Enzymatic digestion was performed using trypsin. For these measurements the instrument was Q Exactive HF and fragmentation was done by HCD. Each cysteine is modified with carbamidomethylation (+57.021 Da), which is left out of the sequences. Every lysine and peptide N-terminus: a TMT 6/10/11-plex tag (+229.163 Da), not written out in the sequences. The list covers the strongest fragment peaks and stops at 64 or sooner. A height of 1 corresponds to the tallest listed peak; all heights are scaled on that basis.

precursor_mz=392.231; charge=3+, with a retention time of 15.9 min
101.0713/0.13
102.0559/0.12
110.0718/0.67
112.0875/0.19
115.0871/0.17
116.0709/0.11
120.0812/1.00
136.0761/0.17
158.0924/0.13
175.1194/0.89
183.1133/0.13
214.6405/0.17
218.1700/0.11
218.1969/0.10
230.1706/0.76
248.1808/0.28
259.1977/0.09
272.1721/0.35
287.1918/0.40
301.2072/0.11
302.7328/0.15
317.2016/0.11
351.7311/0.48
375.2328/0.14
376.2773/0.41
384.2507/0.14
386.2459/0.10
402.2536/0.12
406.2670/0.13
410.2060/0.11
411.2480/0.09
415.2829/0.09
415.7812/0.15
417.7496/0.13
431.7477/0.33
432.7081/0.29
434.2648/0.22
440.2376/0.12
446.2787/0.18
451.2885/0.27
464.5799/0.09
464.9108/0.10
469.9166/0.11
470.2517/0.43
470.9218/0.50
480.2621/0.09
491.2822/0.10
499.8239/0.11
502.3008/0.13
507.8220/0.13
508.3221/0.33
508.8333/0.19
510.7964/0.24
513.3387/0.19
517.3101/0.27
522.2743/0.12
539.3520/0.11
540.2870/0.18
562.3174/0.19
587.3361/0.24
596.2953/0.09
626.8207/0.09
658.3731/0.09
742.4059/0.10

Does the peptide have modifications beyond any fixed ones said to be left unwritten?
No modifications to list.

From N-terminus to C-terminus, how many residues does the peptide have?
The peptide has 10 residues.

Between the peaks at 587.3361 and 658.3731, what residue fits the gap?
Gap of 71.0370 observed, consistent with residue mass 71.0371 for alanine (A).

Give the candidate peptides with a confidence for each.
TAQGAAALSR
Est. probability: 0.98
Lower-ranked matches: -

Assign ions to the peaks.
* 175.1194 = y1
* 375.2328 = y3
* 517.3101 = y5
* 402.2536 = b2
* 587.3361 = b4
* 658.3731 = b5
* 158.0924 = y1-NH3
* 101.0713 = imm. Q
* 112.0875 = imm. R-NH3
* 230.1706 = tag ion